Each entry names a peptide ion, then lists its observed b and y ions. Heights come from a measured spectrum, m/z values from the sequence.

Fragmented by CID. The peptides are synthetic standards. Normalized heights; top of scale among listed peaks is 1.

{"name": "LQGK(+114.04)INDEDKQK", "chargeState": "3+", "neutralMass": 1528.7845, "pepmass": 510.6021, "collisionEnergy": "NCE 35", "x": [242.150,403.266,438.707,495.249,518.293,541.309,564.270,616.318,644.828,647.336,654.393,692.347,708.857,762.363], "I": [0.06,0.03,0.03,0.03,0.01,0.01,0.02,0.04,1.00,0.02,0.01,0.02,0.08,0.01], "ion": ["b2","y3","y7^2","y8^2","y4","b4","b9^2","y9^2","y10^2","y5","b5","b11^2","y11^2","y6"]}

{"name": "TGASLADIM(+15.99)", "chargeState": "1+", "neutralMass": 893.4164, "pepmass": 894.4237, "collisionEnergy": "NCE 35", "x": [279.137,394.164,430.230,465.201,501.267,578.285,616.294,665.317,729.378,736.355,793.376], "I": [0.04,0.13,0.04,0.28,0.12,0.12,0.56,0.15,1.00,0.05,0.01], "ion": ["y2","y3","b5","y4","b6","y5","b7","y6","b8","y7","y8"]}

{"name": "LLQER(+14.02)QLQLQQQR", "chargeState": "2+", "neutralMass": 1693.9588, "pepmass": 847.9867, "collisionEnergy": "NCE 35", "x": [303.178,355.234,391.730,400.722,431.236,448.272,457.264,484.277,512.301,521.294,559.295,568.843,606.352,654.393,670.873,672.379,696.902,734.903,782.452,791.445,800.437,895.536,913.521,1023.595,1041.580,1136.679,1264.737,1392.796,1520.854], "I": [0.04,0.13,0.02,0.02,0.09,0.02,0.03,0.10,0.04,0.04,0.19,0.07,1.00,0.15,0.07,0.26,0.05,0.12,0.14,0.22,0.30,0.24,0.32,0.48,0.57,0.29,0.27,0.13,0.27], "ion": ["y2","b3","b6^2","y6^2","y3","b7^2","y7^2","b4","b8^2","y8^2","y4","b9^2","y9^2","b5","y10^2","y5","b11^2","y11^2","b6","y12^2","y6","b7","y7","b8","y8","b9","b10","b11","b12"]}

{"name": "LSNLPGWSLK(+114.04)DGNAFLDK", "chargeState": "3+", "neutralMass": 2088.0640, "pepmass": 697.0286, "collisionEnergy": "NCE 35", "x": [297.168,315.166,428.250,561.283,593.329,617.825,661.341,663.346,754.381,764.394,768.404,782.891,831.418,879.421,887.960,914.473,944.981,988.497], "I": [0.01,0.05,0.07,0.03,0.01,0.02,0.06,0.01,0.01,0.03,0.02,0.02,1.00,0.04,0.03,0.01,0.13,0.11], "ion": ["y5^2","b3","b4","y9^2","y5","y10^2","y11^2","b11^2","y12^2","y7","b7","y13^2","y14^2","y8","y15^2","b16^2","y16^2","y17^2"]}

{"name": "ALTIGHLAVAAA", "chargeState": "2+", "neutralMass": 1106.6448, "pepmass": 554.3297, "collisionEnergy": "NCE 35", "x": [161.092,232.129,331.198,438.769,462.269,474.287,509.806,515.319,518.811,706.425,709.399,777.462,822.483,876.530,923.531,947.567], "I": [0.01,0.04,0.03,0.06,0.03,0.26,1.00,0.03,0.03,0.01,0.03,0.08,0.02,0.25,0.02,0.19], "ion": ["y2","y3","y4","b9^2","y10^2","b10^2","b11^2","y6","y11^2","b7","y8","b8","y9","b9","y10","b10"]}

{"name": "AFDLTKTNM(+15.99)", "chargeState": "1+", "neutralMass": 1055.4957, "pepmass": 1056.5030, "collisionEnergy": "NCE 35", "x": [334.140,381.144,447.224,509.239,548.271,610.286,676.366,723.371,777.414,838.398,891.457,985.466], "I": [0.12,0.04,0.06,0.33,0.53,0.31,0.26,0.40,1.00,0.25,0.77,0.05], "ion": ["b3","y3","b4","y4","b5","y5","b6","y6","b7","y7","b8","y8"]}

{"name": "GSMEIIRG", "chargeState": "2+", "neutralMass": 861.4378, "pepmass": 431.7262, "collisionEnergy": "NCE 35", "x": [145.061,232.140,276.101,345.224,359.699,394.210,403.215,405.144,458.309,518.228,587.351,631.312,718.392], "I": [0.02,0.27,0.04,0.50,0.68,1.00,0.06,0.22,0.40,0.31,0.46,0.17,0.08], "ion": ["b2","y2","b3","y3","y6^2","b7^2","y7^2","b4","y4","b5","y5","b6","y6"]}

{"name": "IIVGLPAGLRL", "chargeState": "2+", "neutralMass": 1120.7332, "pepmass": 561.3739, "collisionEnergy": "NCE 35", "x": [227.175,288.203,313.703,326.244,383.265,398.756,448.290,458.309,496.349,504.832,529.346,626.398,664.439,739.482,796.504,834.545,895.572], "I": [0.15,0.03,0.04,0.06,0.15,0.01,0.17,0.03,0.60,0.02,0.02,1.00,0.02,0.05,0.29,0.03,0.50], "ion": ["b2","y2","y6^2","b3","b4","y8^2","y9^2","y4","b5","y10^2","y5","y6","b7","y7","y8","b9","y9"]}

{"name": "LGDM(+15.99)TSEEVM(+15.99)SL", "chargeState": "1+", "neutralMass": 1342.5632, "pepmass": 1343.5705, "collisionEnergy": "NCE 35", "x": [433.175,465.238,534.223,594.280,621.255,723.323,750.297,810.355,879.340,911.403,978.408,1058.438,1125.444,1173.465,1212.476,1230.486], "I": [0.03,0.02,0.04,0.03,0.03,0.04,0.16,0.10,0.38,0.08,1.00,0.09,0.60,0.04,0.45,0.05], "ion": ["b4","y4","b5","y5","b6","y6","b7","y7","b8","y8","b9","y9","b10","y10","b11","y11"]}